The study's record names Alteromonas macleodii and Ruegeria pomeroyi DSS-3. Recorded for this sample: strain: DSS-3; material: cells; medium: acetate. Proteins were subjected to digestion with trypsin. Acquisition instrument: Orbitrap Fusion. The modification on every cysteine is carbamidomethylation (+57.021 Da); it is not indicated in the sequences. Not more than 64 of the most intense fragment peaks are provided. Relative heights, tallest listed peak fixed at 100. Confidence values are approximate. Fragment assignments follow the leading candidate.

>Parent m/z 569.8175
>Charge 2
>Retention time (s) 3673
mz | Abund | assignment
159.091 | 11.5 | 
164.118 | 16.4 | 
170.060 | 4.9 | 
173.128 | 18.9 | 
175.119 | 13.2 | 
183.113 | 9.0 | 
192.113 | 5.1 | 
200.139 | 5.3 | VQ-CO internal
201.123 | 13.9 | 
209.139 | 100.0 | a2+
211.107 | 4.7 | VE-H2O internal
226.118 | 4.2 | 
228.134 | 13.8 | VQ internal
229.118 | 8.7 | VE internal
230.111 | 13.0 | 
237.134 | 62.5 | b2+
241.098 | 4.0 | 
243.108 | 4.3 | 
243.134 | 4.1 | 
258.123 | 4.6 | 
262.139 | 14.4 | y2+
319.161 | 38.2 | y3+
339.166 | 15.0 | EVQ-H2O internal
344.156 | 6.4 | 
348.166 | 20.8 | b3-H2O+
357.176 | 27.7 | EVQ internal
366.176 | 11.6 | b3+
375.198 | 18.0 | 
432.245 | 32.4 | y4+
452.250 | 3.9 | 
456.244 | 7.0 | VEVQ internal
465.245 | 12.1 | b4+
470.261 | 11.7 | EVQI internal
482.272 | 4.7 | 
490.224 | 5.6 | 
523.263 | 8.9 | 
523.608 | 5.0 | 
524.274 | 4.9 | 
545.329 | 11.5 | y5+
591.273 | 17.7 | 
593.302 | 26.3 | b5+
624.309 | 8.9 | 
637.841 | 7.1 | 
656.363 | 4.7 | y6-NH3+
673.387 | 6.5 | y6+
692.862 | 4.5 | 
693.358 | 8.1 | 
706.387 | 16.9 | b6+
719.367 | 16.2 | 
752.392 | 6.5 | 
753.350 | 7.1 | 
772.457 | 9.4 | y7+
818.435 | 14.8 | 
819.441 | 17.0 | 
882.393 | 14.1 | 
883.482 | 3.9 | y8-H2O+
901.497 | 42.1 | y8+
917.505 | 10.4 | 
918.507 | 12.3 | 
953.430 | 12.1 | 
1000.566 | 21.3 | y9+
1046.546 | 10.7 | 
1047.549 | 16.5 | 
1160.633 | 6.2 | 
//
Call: HVEVQILGDK at M+1
Match confidence: probable
Runners-up: nothing close
Molecular formula: C50H84N14O16
Further peaks fit a co-eluting peptide: VTTQNLEVVKTDAER [z=3] - y1+ 175.119, b2+ 201.123, y3+ 375.198, y4+ 490.224, y5+ 591.273, y6+ 719.367, y7+ 818.435, y8+ 917.505, y9+ 1046.546